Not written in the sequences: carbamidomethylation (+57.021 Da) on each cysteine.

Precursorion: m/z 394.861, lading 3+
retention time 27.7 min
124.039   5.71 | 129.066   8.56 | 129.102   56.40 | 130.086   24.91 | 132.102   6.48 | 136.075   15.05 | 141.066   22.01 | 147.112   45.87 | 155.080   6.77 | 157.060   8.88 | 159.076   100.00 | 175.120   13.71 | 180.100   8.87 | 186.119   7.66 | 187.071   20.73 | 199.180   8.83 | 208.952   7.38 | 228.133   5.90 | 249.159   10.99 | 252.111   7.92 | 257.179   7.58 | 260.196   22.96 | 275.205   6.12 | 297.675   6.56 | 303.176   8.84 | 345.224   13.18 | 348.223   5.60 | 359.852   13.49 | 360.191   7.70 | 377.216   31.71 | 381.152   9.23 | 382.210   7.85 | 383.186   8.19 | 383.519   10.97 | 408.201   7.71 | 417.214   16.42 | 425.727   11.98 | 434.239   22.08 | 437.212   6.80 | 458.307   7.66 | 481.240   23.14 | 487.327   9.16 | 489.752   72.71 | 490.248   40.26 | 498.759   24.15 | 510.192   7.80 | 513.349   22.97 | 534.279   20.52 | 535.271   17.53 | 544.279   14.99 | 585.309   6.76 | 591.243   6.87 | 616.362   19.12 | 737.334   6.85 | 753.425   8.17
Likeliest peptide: DAENHEVQLK
Reliability: almost certain, 99%
Elemental formula: C49H79N15O19
Monoisotopic mass: 1181.5677 Da
Share of listed intensity explained: 61%
Cleavages seen: 8 of 9
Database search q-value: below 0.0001
Measured neutral mass: 1181.561 Da
Stretches of unproven order: V7-Q8
Fragment ions:
  147.112 y1
  260.196 y2
  487.327 y4
  616.362 y5
  753.425 y6
  377.216 y6^2
  434.239 y7^2
  498.759 y8^2
  534.279 y9^2
  187.071 b2
  129.102 y1-H2O
  130.086 y1-NH3
  186.119 y3-NH3^2
  425.727 y7-NH3^2
  489.752 y8-H2O^2
  490.248 y8-NH3^2
  159.076 a2
  228.133 internal-VQ
  252.111 internal-NH
  381.152 internal-ENH
  510.192 internal-ENHE

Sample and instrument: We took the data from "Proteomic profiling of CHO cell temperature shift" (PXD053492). Taxon: Cricetulus griseus. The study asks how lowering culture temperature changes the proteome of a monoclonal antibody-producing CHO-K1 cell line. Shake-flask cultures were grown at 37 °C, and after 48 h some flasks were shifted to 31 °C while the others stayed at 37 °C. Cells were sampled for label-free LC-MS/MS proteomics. Sample conditions: strain: CHO-K1 (monoclonal antibody producing); material: cells; medium: SFM-II; treatment: temperature shift to 31 °C. The protease here was trypsin. Acquisition details: instrument Orbitrap Eclipse, fragmentation HCD.